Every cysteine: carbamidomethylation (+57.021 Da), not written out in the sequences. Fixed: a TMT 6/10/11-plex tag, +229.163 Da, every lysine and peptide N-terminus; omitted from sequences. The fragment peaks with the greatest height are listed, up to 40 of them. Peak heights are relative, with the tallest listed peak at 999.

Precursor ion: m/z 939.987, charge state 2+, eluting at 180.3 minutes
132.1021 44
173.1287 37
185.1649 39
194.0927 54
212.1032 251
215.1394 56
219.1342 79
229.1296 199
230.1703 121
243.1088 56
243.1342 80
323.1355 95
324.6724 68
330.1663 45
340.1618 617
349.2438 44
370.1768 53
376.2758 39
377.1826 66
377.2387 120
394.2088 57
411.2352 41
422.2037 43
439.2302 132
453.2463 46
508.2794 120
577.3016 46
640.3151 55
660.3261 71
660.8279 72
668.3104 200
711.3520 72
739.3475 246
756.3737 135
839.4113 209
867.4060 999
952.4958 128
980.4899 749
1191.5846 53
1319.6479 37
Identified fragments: 867.4060 b5; 980.4899 b6; 340.1618 internal PNQ; 212.1032 internal PN; 739.3475 b4; 839.4113 a5; 668.3104 b3; 439.2302 internal PNQV; 952.4958 a6; 230.1703 tag ion; 508.2794 b2; 377.2387 b1; 243.1342 internal LE; 219.1342 y2; 711.3520 a4; 243.1088 internal NQ; 215.1394 internal LE-CO; 640.3151 a3; 1191.5846 b8; 453.2463 internal QLPN; 330.1663 y3-H2O; 132.1021 y1; 349.2438 a1; 1319.6479 b9
Peptide: FMCAQLPNQVLESI [99%]
Molecular formula: C80[13C]4H136N19[15N]O24S2
Theoretical neutral mass: 1877.9582 Da
Intensity explained: 80%
Source protein: EH domain-containing protein 2 (EHD2, Q9NZN4)
Residues: 136-149
Species: Homo sapiens
Measured neutral mass: 1877.959 Da
Termini: one end was not made by the enzyme

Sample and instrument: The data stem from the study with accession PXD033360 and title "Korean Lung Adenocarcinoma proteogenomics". The sample derives from Homo sapiens. Enzyme: trypsin. Fragment spectra were generated by HCD and measured on Q Exactive.